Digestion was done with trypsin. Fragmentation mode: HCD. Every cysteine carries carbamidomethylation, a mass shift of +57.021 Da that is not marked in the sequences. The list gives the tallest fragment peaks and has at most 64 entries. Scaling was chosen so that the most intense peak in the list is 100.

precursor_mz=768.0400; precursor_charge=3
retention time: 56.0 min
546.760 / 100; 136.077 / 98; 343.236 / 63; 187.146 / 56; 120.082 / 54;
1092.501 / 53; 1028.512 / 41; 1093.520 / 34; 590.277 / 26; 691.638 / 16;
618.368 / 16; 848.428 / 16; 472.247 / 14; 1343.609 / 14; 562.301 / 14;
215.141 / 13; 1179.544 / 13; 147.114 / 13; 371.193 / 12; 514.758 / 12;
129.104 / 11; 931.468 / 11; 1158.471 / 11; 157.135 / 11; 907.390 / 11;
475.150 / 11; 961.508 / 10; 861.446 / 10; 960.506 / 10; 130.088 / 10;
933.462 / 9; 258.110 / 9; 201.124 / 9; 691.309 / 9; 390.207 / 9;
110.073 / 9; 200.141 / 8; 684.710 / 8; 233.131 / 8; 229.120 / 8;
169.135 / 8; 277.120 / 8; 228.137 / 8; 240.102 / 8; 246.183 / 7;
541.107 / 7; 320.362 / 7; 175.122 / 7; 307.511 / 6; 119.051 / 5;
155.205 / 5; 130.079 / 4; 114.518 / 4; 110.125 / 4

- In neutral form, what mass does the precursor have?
  Multiplying (m/z − 1.00728) by 3 gives a neutral mass of 2301.098 Da.

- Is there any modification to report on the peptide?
  Yes; oxidation on M12.

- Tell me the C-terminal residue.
  K, lysine.

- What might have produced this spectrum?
  TIQELFEVYSPM[Oxidation]DDAGFPVK
ID confidence: almost certain, 99%

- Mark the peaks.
  120.082 imm(F) | 129.104 y1-H2O | 130.088 y1-NH3 | 136.077 imm(Y) | 147.114 y1 | 187.146 a2 | 201.124 int EV-CO | 215.141 b2 | 229.120 int EV | 240.102 int QE-H2O | 246.183 y2 | 258.110 int QE | 277.120 int FE | 343.236 y3 | 371.193 int IQE | 390.207 int ELF | 472.247 b4 | 475.150 int PM[Oxidation]DD | 514.758 y10-CH4SO^2 | 546.760 y10^2 | 590.277 y11^2 | 618.368 y6 | 848.428 y8 | 861.446 b7 | 960.506 b8 | 961.508 b8 iso1 | 1028.512 y10-CH4SO | 1092.501 y10 | 1179.544 y11